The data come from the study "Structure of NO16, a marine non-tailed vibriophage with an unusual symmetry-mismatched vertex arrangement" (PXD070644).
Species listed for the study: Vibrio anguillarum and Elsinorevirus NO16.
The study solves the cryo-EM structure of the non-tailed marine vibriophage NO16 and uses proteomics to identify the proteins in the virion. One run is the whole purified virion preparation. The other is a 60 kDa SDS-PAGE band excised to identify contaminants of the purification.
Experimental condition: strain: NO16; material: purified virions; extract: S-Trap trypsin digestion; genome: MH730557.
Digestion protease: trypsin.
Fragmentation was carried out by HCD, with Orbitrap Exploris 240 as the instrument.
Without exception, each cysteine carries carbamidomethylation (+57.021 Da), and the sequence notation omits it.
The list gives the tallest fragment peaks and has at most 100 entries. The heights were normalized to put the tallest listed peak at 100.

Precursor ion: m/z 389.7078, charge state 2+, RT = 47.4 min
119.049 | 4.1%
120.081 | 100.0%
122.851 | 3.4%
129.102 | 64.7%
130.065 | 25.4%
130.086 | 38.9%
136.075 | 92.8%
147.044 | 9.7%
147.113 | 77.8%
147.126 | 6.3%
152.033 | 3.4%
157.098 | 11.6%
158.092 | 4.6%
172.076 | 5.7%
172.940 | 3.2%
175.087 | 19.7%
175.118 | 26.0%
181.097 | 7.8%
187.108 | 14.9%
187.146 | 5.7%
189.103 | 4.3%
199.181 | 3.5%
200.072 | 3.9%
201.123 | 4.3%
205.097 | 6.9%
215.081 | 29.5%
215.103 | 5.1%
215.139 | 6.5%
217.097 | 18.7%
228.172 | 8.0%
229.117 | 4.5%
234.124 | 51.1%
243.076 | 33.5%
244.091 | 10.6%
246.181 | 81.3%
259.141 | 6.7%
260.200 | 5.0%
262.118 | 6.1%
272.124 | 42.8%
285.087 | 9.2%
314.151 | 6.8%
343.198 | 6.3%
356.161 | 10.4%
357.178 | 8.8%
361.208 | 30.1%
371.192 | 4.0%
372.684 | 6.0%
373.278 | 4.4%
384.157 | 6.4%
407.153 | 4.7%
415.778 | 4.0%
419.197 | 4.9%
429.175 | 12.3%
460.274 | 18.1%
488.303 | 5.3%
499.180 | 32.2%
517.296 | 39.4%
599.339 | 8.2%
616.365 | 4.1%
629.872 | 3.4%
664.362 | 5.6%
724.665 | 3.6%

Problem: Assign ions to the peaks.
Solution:
y1+ 147.11
y2+ 246.18
y3+ 361.21
y4+ 460.27
y5+ 517.30
y6+ 664.36
b2+ 262.12
y1-H2O+ 129.10
y1-NH3+ 130.09
y2-H2O+ 228.17
y3-H2O+ 343.20
a2+ 234.12
int(GV) 157.10
int(VD-CO) 187.11
int(FG) 205.10
int(VD) 215.10
int(GVD) 272.12
int(GVDV) 371.19
immonium F 120.08

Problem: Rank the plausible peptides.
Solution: NFGVDVK (confident, 99%)

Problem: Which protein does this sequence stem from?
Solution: Uncharacterized protein (fNo16_0008, A0A3G1SVQ1, Vibrio phage), residues 5 to 11.

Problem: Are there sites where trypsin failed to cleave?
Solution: It has none.

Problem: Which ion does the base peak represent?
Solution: The annotation at m/z 120.081 is immonium F, which stands for the immonium ion of phenylalanine.